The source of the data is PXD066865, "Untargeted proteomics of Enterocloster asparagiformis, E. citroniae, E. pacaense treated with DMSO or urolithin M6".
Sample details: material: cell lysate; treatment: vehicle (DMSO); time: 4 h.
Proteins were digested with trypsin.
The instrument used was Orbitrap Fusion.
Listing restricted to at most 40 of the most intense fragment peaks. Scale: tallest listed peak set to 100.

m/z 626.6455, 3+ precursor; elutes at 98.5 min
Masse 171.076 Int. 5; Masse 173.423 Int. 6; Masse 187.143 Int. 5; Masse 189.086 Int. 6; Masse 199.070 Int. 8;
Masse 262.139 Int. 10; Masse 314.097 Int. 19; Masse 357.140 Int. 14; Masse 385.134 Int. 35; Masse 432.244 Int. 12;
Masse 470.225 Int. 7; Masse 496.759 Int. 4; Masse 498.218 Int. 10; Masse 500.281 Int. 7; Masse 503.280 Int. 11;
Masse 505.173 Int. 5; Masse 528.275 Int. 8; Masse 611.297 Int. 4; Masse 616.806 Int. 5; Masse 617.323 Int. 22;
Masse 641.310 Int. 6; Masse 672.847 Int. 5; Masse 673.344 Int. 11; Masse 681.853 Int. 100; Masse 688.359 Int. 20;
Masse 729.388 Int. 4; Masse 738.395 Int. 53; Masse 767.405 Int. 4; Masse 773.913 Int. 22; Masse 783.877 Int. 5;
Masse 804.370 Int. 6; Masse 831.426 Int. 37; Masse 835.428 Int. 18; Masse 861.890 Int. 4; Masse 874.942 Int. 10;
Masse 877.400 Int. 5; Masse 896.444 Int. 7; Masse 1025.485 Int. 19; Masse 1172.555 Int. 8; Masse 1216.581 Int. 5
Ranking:
1) ESDAILREEFANAGLDK - secure
Modified residues: none; Elemental formula: C80H128N22O30; Calculated mass: 1876.9167 Da; Intensity explained: 84%; Backbone bonds with an ion: 11 of 16; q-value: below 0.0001; Neutral mass: 1876.915 Da
Assigned peaks: 681.853: y(12)^2, 738.395: y(13)^2, 831.426: y(15)^2, 385.134: b(4)-H2O, 617.323: y(6), 773.913: y(14)^2, 688.359: y(7), 1025.485: b(9)-H2O, 314.097: b(3)-H2O, 835.428: y(8), 432.244: y(4), 673.344: y(12)-NH3^2, 503.280: y(5), 262.139: y(2), 498.218: b(5)-H2O, 874.942: y(16)^2, 528.275: internal LREE, 1172.555: b(10)-H2O, 199.070: b(2)-H2O, 896.444: b(8)-H2O, 189.086: a(2), 672.847: y(12)-H2O^2, 729.388: y(13)-H2O^2, 767.405: b(7)-H2O, 611.297: b(6)-H2O